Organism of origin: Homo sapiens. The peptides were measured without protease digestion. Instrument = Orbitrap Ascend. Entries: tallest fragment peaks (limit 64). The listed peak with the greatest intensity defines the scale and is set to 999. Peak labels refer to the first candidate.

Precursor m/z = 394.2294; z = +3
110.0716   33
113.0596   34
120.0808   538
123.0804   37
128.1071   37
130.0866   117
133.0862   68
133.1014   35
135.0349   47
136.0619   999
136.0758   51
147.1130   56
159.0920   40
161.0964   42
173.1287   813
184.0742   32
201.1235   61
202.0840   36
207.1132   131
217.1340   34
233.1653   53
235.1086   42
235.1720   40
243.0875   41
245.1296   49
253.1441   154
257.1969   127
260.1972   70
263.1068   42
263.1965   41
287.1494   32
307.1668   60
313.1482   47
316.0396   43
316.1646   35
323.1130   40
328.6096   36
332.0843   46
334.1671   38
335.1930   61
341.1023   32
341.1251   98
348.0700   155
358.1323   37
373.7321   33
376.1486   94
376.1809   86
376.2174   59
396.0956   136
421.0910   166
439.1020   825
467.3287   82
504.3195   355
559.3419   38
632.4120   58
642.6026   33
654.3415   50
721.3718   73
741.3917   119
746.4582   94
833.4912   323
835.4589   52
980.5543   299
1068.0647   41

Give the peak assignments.
120.0808 [imm F]; 130.0866 [y1-NH3]; 147.1130 [y1]; 173.1287 [a2]; 201.1235 [b2]; 260.1972 [y2]; 373.7321 [y6(2+)]; 504.3195 [y4]; 632.4120 [y5]; 746.4582 [y6]; 833.4912 [y7]; 980.5543 [y8]

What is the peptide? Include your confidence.
SLFSNKPFLK (confidence 0.99)

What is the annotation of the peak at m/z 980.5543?
m/z 980.5543 is assigned as y8, that is, the last 8 residues (FSNKPFLK), charge 1+.